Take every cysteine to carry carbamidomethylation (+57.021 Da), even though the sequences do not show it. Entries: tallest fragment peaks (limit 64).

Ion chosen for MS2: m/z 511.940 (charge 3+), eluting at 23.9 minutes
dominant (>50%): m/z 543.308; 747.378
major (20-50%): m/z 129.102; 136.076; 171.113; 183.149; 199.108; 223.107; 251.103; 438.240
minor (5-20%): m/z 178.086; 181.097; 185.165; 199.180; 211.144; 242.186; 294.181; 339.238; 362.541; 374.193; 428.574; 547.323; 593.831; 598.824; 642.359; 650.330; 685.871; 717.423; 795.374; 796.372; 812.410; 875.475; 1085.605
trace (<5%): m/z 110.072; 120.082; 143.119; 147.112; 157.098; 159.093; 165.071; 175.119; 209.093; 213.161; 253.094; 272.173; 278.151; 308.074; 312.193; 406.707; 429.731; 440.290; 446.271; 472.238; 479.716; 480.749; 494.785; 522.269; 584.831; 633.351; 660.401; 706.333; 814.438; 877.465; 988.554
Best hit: YSPTPIKPGAYSPR
Reliability: very strong
Modifications: none
Calculated mass: 1532.7987 Da
Matched intensity: 73%
Bonds covered: 11 of 13
Protein match: Myofilin (PSYICH_LOCUS15409, A0A9P0D7X3)
Location: 206-219
Organism: Psylliodes chrysocephalus
Precursor neutral mass: 1532.798 Da
Residues whose order the peaks leave open: G9-A10, Y11-S12
Peak assignments: 136.076 imm. Y; 171.113 internal PT-CO; 175.119 y1; 181.097 internal PT-H2O; 183.149 internal PI-CO; 199.108 internal PT; 211.144 internal PI; 223.107 a2; 242.186 internal IK; 251.103 b2; 272.173 y2; 294.181 internal TPI-H2O; 312.193 internal TPI; 339.238 internal PIK; 374.193 y7(2+); 428.574 y12(3+); 429.731 y8-NH3(2+); 438.240 y8(2+); 494.785 y9(2+); 522.269 y4; 543.308 y10(2+); 584.831 y11-H2O(2+); 593.831 y11(2+); 633.351 y12-H2O(2+); 642.359 y12(2+); 650.330 y6; 685.871 y13(2+); 747.378 y7; 875.475 y8; 988.554 y9; 1085.605 y10

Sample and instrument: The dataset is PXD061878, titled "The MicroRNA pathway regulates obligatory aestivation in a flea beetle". Taxon: Psylliodes chrysocephalus. Sample details: material: whole body, adult females (pool of 4). Protein digestion was performed with trypsin. MS/MS on Q Exactive, fragmentation by HCD.